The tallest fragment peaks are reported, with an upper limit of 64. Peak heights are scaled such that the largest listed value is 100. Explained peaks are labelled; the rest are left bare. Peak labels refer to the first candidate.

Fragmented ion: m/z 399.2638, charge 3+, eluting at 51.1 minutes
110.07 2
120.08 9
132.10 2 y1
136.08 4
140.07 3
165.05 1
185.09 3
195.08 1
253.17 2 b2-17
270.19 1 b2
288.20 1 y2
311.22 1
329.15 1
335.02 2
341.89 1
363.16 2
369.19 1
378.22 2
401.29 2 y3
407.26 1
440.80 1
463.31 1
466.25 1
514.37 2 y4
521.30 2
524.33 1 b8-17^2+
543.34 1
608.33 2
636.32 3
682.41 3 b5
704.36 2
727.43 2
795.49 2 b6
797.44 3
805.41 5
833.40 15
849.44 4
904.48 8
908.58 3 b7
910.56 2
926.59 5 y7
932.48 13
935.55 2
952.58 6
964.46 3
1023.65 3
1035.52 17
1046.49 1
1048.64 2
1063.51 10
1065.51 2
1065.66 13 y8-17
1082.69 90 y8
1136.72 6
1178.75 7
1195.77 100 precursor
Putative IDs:
1) IRQQRLLRL - 99%
Calculated monoisotopic mass: 1194.7673 Da | Mass error: +1.9 ppm | Intensity explained: 58% | Cleavages seen: 6 of 8 | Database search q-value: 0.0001 | Observed mass: 1194.770 Da | Order not fixed by the main ion series: Q3-R5

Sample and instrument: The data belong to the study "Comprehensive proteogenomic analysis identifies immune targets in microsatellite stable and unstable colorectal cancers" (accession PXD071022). Derived from Homo sapiens. Sample details: material: primary tumor tissue (colon); clinical group: colorectal adenocarcinoma; extract: HLA class I peptides (W6/32 immunoprecipitation). Enzyme: none (no digestion step). Note that the instrument was Orbitrap Ascend.